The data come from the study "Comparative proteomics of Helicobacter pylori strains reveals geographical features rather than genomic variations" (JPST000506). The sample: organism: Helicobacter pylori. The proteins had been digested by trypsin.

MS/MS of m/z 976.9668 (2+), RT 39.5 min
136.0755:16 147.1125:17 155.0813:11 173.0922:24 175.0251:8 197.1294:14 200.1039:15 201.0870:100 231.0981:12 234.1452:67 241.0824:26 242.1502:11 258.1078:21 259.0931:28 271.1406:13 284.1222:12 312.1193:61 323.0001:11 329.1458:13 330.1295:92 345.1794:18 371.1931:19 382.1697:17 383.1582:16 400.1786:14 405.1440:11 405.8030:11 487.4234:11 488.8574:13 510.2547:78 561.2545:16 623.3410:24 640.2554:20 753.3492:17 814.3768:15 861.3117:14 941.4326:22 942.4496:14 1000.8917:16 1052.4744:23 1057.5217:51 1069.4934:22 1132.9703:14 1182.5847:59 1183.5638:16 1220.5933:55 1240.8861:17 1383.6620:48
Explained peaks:
- y1, 147.1125
- y2, 234.1452
- y4, 510.2547
- y5, 623.3410
- y8, 941.4326
- y9, 1069.4934
- y10, 1182.5847
- b2, 259.0931
- b3, 330.1295
- y3-18, 345.1794
- y9-17, 1052.4744
- b2-18, 241.0824
- b3-18, 312.1193
- b4-18, 383.1582
- b6-18, 640.2554
- b7-18, 753.3492
- a2, 231.0981
- int EA-28, 173.0922
- int AQ, 200.1039
- int EA, 201.0870
- int LQ, 242.1502
- int QE, 258.1078
- int AAQ, 271.1406
- int AQE, 329.1458
- int QEL, 371.1931
- int EAAQ, 400.1786
- y8 iso1, 942.4496
Sequence: EEAAQELLQC[+57.0215]SAIFESK
Confidence: confident, 99%
Molecular formula: C83H133N21O31S
Share of listed intensity explained: 68%
Bond coverage: 9 of 16
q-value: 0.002
Precursor neutral mass: 1951.919 Da